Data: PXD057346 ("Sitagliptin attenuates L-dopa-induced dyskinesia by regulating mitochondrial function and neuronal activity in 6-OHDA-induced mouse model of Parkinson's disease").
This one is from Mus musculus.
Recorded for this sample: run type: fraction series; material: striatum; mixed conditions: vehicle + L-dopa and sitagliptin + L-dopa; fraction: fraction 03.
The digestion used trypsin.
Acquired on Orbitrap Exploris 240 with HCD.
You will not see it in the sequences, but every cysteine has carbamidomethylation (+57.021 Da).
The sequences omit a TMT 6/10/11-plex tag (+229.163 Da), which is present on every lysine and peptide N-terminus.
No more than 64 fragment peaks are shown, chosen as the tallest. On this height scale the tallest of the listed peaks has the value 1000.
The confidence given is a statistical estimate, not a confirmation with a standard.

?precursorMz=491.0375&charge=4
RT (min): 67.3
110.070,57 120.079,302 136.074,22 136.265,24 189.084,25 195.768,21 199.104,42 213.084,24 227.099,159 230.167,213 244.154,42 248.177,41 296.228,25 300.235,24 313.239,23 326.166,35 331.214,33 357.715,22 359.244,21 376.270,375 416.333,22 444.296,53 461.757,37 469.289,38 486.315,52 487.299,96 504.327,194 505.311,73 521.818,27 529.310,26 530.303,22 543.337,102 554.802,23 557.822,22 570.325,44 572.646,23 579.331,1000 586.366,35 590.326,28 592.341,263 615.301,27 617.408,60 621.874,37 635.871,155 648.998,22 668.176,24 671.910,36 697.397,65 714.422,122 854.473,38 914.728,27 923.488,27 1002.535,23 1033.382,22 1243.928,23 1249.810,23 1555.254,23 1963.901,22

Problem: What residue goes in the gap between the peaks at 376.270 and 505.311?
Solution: Taking the difference yields 129.041, in agreement with glutamate (E), residue mass 129.043.

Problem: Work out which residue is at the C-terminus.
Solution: That is lysine (K).

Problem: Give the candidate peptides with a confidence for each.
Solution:
1. TLVTLREDLVSEK (90%)

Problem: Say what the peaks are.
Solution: 579.331 = b8(2+), 376.270 = y1, 592.341 = y3, 230.167 = whole tag, 635.871 = b9(2+), 487.299 = y2-H2O, 505.311 = y2, 444.296 = b2, 570.325 = b8-H2O(2+), 244.154 = y2-H2O(2+), 331.214 = b1, 521.818 = b7(2+), 359.244 = y1-NH3

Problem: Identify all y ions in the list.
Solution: y1, y2 and y3.

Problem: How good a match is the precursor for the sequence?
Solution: Referenced to the computed m/z of 491.0475, the error is -20.4 ppm.

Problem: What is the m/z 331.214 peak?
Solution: That peak, m/z 331.214, is b1: the first residue (T), charge 1+.